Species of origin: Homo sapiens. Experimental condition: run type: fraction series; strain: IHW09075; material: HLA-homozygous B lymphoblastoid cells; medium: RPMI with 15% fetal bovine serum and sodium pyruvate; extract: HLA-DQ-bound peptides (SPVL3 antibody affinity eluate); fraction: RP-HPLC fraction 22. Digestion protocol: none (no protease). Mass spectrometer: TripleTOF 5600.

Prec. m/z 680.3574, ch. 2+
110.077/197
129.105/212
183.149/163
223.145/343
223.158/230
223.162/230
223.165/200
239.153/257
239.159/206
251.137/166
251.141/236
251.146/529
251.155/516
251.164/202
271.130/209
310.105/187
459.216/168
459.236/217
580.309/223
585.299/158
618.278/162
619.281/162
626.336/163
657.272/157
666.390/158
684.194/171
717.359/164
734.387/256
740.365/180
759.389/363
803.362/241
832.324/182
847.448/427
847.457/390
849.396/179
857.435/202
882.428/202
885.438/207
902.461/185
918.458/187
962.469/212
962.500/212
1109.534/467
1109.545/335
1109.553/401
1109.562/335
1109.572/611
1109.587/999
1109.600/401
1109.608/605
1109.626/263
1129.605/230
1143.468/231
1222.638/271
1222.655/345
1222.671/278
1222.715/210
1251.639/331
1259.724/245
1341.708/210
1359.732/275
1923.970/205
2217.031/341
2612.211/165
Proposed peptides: {"HLFDLSSLSGRAG": "high, 90%"}
Chemical formula: C59H94N18O19 | Precursor error: +4.4 ppm | Backbone bonds with an ion: 5 of 12 | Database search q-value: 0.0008 | Species: Homo sapiens | Neutral mass: 1358.700 Da
Ion assignments:
110.077/197 (unknown)
129.105/212 (unknown)
183.149/163 (unknown)
223.145/343 (unknown)
223.158/230 (a2)
223.162/230 (unknown)
223.165/200 (unknown)
239.153/257 (unknown)
239.159/206 (unknown)
251.137/166 (unknown)
251.141/236 (unknown)
251.146/529 (b2)
251.155/516 (unknown)
251.164/202 (unknown)
271.130/209 (unknown)
310.105/187 (unknown)
459.216/168 (unknown)
459.236/217 (unknown)
580.309/223 (unknown)
585.299/158 (unknown)
618.278/162 (unknown)
619.281/162 (unknown)
626.336/163 (b5)
657.272/157 (unknown)
666.390/158 (unknown)
684.194/171 (unknown)
717.359/164 (y8-17)
734.387/256 (y8)
740.365/180 (unknown)
759.389/363 (unknown)
803.362/241 (unknown)
832.324/182 (unknown)
847.448/427 (unknown)
847.457/390 (y9)
849.396/179 (unknown)
857.435/202 (unknown)
882.428/202 (unknown)
885.438/207 (unknown)
902.461/185 (unknown)
918.458/187 (unknown)
962.469/212 (unknown)
962.500/212 (y10)
1109.534/467 (unknown)
1109.545/335 (unknown)
1109.553/401 (unknown)
1109.562/335 (y11)
1109.572/611 (unknown)
1109.587/999 (unknown)
1109.600/401 (unknown)
1109.608/605 (unknown)
1109.626/263 (unknown)
1129.605/230 (unknown)
1143.468/231 (unknown)
1222.638/271 (y12)
1222.655/345 (unknown)
1222.671/278 (unknown)
1222.715/210 (unknown)
1251.639/331 (unknown)
1259.724/245 (unknown)
1341.708/210 (unknown)
1359.732/275 (unknown)
1923.970/205 (unknown)
2217.031/341 (unknown)
2612.211/165 (unknown)